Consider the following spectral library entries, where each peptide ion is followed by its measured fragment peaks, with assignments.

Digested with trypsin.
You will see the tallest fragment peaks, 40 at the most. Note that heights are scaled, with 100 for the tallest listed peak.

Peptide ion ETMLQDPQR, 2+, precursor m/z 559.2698
104.055=28 (immonium M)
120.081=18
127.083=14
129.099=100
130.075=21
136.075=25
145.092=12
147.105=28
156.083=14
159.095=13
169.102=12
171.100=21
173.106=19
175.117=28 (y1)
185.115=22
187.101=17
201.116=13
203.099=12
203.103=20 (a2)
213.093=24
217.117=15
219.135=51
226.118=20
231.097=13 (b2)
235.119=14
244.133=18
285.211=25
344.131=21 (b3-H2O)
400.231=91 (y3)
515.259=23 (y4)
626.292=14 (y5-NH3)
643.315=59 (y5)
645.376=15
756.402=50 (y6)
857.386=15
887.442=33 (y7)
892.464=13
944.527=13
1081.573=14
1099.566=17
Reliability: 99%

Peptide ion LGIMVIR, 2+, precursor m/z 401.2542
110.071=5
120.081=27
123.108=11
129.102=39
136.075=30
143.101=22
147.113=8
151.076=5
156.126=10
159.091=5
175.119=23 (y1)
199.110=4
202.108=9
203.103=4
215.140=4
217.137=6
229.121=4
233.165=5
271.177=10 (y2-NH3)
288.204=7 (y2)
294.182=8
302.152=5 (int GIM)
338.199=5
341.219=14
356.206=9
373.220=4
383.217=11
387.273=22 (y3)
392.732=4
518.313=65 (y4)
522.286=5
543.324=11
604.313=7
627.309=12
631.397=23 (y5)
637.322=8
684.373=37
688.417=100 (y6)
705.355=9
729.429=87
Reliability: 99%

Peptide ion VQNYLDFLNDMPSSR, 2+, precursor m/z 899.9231
117.102=19
120.081=22 (immonium F)
129.099=30
136.075=21 (immonium Y)
147.113=10
174.158=20
175.110=8
185.138=9
211.114=21
228.134=53 (b2)
235.118=8
243.115=13
250.119=16 (int NY-CO)
278.115=10 (int NY)
342.177=33 (b3)
391.200=10 (int NYL)
429.209=9 (y4-NH3)
446.237=48 (y4)
477.249=11 (a4)
505.237=12 (b4)
577.276=63 (y5)
692.298=15 (y6)
733.360=10 (b6)
753.351=10
761.363=11
779.377=12
781.349=8
789.354=11
806.349=50 (y7)
828.439=19
881.437=9
919.426=45 (y8)
1066.499=71 (y9)
1181.528=100 (y10)
1256.612=8
1294.610=76 (y11)
1457.681=26 (y12)
1554.708=10
1571.719=46 (y13)
1681.769=9 (y14-H2O)
Reliability: 99%

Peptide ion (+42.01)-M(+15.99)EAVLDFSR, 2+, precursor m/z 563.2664
102.057=12 (immonium E)
110.071=18
115.086=25
120.081=57 (immonium F)
129.101=71
136.075=36
147.111=26
157.132=17
159.100=12
175.119=22 (y1)
185.136=17
190.053=95 (b1)
199.132=16
201.105=17
211.143=13
215.137=13
227.118=23
251.125=11
259.136=14
285.167=23
288.215=20
310.184=15
319.096=35 (b2)
390.133=23 (b3)
409.215=42 (y3)
499.254=15
517.254=16
524.246=27 (y4)
545.258=15
616.406=19
637.331=58 (y5)
729.489=21
736.400=56 (y6)
807.435=46 (y7)
858.528=24
911.514=13
918.465=14 (y8-H2O)
936.478=100 (y8)
955.588=28
1053.504=16
Reliability: 99%